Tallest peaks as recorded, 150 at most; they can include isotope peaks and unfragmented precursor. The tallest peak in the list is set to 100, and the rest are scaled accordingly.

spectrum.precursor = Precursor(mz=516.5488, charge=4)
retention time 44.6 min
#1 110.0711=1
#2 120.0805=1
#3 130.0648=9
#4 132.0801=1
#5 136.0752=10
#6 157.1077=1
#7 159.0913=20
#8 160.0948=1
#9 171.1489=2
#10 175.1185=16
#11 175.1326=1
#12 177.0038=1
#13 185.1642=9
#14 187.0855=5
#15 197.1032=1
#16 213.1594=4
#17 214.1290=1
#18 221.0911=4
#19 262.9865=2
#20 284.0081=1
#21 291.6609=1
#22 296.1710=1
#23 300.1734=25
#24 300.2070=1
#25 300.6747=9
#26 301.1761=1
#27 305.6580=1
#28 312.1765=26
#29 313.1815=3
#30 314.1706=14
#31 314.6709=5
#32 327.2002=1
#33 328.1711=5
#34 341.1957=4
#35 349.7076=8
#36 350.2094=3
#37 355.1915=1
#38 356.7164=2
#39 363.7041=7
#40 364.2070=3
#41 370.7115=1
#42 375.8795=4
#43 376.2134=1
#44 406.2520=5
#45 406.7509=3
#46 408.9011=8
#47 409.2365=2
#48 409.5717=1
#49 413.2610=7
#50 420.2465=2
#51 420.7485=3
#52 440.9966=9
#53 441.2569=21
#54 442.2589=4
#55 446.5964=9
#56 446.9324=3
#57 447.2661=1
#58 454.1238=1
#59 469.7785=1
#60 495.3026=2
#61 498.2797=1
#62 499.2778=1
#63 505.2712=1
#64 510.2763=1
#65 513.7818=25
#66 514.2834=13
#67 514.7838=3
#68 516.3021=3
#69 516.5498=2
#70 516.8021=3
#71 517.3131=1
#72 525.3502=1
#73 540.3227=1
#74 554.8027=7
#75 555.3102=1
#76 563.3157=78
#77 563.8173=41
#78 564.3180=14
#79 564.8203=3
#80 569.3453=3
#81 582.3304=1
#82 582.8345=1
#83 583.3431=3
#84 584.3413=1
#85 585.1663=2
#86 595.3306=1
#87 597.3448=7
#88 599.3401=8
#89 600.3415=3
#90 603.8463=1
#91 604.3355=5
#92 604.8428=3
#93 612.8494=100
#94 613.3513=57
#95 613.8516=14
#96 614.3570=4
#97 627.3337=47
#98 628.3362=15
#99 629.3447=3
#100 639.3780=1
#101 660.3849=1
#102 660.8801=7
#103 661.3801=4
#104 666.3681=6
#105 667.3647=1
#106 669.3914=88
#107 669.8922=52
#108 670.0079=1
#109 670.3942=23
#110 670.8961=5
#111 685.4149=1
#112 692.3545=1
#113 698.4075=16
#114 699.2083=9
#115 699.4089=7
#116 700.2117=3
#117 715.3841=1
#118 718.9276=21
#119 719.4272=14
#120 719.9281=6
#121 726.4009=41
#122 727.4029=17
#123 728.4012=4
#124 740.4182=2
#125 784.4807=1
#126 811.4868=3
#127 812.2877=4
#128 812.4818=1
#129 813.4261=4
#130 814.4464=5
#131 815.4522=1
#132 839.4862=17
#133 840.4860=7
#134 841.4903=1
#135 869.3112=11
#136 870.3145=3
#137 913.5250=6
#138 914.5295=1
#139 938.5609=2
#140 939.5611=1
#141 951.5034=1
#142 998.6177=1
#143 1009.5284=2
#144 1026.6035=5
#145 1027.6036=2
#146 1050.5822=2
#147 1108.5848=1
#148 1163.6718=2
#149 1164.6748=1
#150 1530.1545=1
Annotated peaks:
mz,ion
175.1185,y1
312.1765,y2
666.3681,y5
813.4261,y6
513.7818,y8++
563.3157,y9++
375.8795,y9+++
612.8494,y10++
408.9011,y10+++
669.3914,y11++
446.5964,y11+++
718.9276,y12++
214.1290,b2
328.1711,b3
441.2569,b4
627.3337,b5
314.1706,b5++
726.4009,b6
363.7041,b6++
839.4862,b7
420.2465,b7++
938.5609,b8
469.7785,b8++
157.1077,y1-H2O
1009.5284,y8-NH3
505.2712,y8-NH3++
554.8027,y9-NH3++
603.8463,y10-H2O++
604.3355,y10-NH3++
660.3849,y11-H2O++
660.8801,y11-NH3++
197.1032,b2-NH3
305.6580,b5-NH3++
355.1915,b6-NH3++
300.1734,a3
413.2610,a4
599.3401,a5
698.4075,a6
811.4868,a7
516.5498,parent++++
185.1642,internal-VL-CO
213.1594,internal-VL
110.0711,imm H
120.0805,imm F
159.0913,imm W
160.0948,imm W M+1
301.1761,a3 M+1
313.1815,y2 M+1
314.6709,b5++ M+1
364.2070,b6++ M+1
376.2134,y9+++ M+1
409.2365,y10+++ M+1
409.5717,y10+++ M+2
442.2589,b4 M+1
446.9324,y11+++ M+1
447.2661,y11+++ M+2
514.2834,y8++ M+1
514.7838,y8++ M+2
516.8021,parent++++ M+1
563.8173,y9++ M+1
564.3180,y9++ M+2
564.8203,y9++ M+3
600.3415,a5 M+1
604.8428,y10-NH3++ M+1
613.3513,y10++ M+1
613.8516,y10++ M+2
614.3570,y10++ M+3
628.3362,b5 M+1
629.3447,b5 M+2
661.3801,y11-NH3++ M+1
669.8922,y11++ M+1
670.3942,y11++ M+2
670.8961,y11++ M+3
699.4089,a6 M+1
719.4272,y12++ M+1
719.9281,y12++ M+2
727.4029,b6 M+1
728.4012,b6 M+2
840.4860,b7 M+1
841.4903,b7 M+2
939.5611,b8 M+1
Best hit: GRNLWVLVVGRFPKEHR
Confidence: 99%
Formula: C95H151N31O21 | Error: -1.9 ppm | Cleavages seen: 12 of 16 | Species: Homo sapiens | Measured neutral mass: 2062.166 Da | Order taken from the database: G1-R2, G10-R11, P13-E15

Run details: organism=Homo sapiens. Cleaved with trypsin. MS2 fragmentation method: HCD.